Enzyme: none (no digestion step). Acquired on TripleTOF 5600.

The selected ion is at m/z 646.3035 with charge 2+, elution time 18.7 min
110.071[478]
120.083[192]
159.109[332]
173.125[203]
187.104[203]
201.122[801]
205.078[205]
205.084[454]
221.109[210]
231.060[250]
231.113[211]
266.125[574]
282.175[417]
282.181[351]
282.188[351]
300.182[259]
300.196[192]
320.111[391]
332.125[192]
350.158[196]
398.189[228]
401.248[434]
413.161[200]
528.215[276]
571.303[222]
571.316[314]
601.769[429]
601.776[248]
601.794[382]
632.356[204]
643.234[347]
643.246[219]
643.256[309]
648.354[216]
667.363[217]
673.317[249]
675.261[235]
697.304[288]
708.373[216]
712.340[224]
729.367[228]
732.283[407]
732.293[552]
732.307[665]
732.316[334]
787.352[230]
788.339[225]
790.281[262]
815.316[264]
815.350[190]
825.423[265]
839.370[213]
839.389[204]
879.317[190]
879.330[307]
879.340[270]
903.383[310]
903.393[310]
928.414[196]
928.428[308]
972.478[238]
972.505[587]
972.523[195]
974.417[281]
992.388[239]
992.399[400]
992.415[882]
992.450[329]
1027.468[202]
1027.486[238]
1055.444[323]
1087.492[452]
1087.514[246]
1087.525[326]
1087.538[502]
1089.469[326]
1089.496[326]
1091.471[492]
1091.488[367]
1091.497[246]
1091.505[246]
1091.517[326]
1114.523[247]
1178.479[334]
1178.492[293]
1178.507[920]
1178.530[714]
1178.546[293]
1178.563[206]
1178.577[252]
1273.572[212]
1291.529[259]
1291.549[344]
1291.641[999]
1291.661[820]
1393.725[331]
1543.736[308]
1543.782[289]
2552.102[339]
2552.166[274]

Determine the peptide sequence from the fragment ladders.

The uncharged mass of the precursor at m/z 646.3035 (2+) is 1290.592 Da.

y ladder from the C-terminus, baseline water + proton = 19.018:
y(n) 205.084: +186.066 = a gap that may be W, or A + D, or E + G (this step gives no order)
y(n) 320.111: +115.027 = D
y(n) 732.293: +412.182 = a stretch that the mass alone does not identify
y(n) 879.330: +147.037 = M(+15.99)
y(n) 992.415: +113.085 = L/I
y(n) 1091.488: +99.073 = V
y(n) 1178.507: +87.019 = S
Taking the last y ion from MH+ leaves 113.09 = L/I

b ladder, read from the N-terminal end, beginning with a proton (1.007):
b2 201.122: +200.115 = a gap that may be L/I + S, or T + V (this step gives no order)
b3 300.196: +99.074 = V
b(n) 825.423: +525.227 = a stretch that the mass alone does not identify
b(n) 972.505: +147.082 = F
b(n) 1087.525: +115.020 = D
Between the last b ion and the whole peptide (MH+ - H2O): 186.06 = a gap that may be W, or A + D, or E + G (this step gives no order)

From b 825.423, y 732.293 and the neutral mass: 265.11 = a gap that may be H + Q (this step gives no order)

The steps fix LSVLM(+15.99)(265.11 Da)FD(186.066 Da), where a mass stands for residues that they leave open. L is written for L/I.

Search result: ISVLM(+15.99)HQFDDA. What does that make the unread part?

HQ weighs 265.117, for the gap of 265.11.
DA weighs 186.064, for the gap of 186.066.
Calculated mass 1290.591 Da; observed 1290.592 Da.

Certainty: 0.99
Annotation: y2 at 205.084, y3 at 320.111, y6 at 732.293, y7 at 879.330, y8 at 992.415, y9 at 1091.488, y10 at 1178.507, b2 at 201.122, b3 at 300.196, b7 at 825.423, b8 at 972.505, b9 at 1087.525, b10(2+) at 601.776, y8-CH4SO at 928.414, y8-H2O at 974.417, y9-CH4SO at 1027.486, y10-CH4SO at 1114.523, b3-H2O at 282.181, a2 at 173.125, internal LM(+15.99)H at 398.189, internal M(+15.99)HQ at 413.161, H immonium at 110.071, F immonium at 120.083